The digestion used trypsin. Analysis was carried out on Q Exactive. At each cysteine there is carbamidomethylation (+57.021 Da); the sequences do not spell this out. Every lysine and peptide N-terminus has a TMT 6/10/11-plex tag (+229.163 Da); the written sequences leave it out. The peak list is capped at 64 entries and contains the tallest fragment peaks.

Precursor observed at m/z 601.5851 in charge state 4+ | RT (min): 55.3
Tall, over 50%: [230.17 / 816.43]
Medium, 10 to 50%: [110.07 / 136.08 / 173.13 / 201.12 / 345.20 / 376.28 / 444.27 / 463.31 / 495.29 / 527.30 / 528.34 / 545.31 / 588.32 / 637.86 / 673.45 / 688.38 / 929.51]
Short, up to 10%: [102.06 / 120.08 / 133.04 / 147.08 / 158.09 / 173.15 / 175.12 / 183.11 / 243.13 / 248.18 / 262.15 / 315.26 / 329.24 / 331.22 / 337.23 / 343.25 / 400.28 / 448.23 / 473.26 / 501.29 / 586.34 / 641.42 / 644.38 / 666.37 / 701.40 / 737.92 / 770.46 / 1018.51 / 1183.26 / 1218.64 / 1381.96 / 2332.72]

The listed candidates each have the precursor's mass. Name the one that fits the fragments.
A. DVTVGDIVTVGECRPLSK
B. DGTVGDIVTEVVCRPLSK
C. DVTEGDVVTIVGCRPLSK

Candidate A, DVTVGDIVTVGECRPLSK. b and y ions matched to peaks: 16 for A, 6 for B and 8 for C.

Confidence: 99%
Ion assignments:
mz,ion
376.28,y(1)
463.31,y(2)
673.45,y(4)
337.23,y(4)++
495.29,y(6)++
588.32,y(8)++
637.86,y(9)++
688.38,y(10)++
737.92,y(11)++
345.20,b(1)
444.27,b(2)
545.31,b(3)
644.38,b(4)
701.40,b(5)
816.43,b(6)
929.51,b(7)
527.30,b(3)-H2O
173.13,int VT-CO
183.11,int VT-H2O
201.12,int VT
102.06,Imm-E
133.04,Imm-C(cam)
230.17,whole tag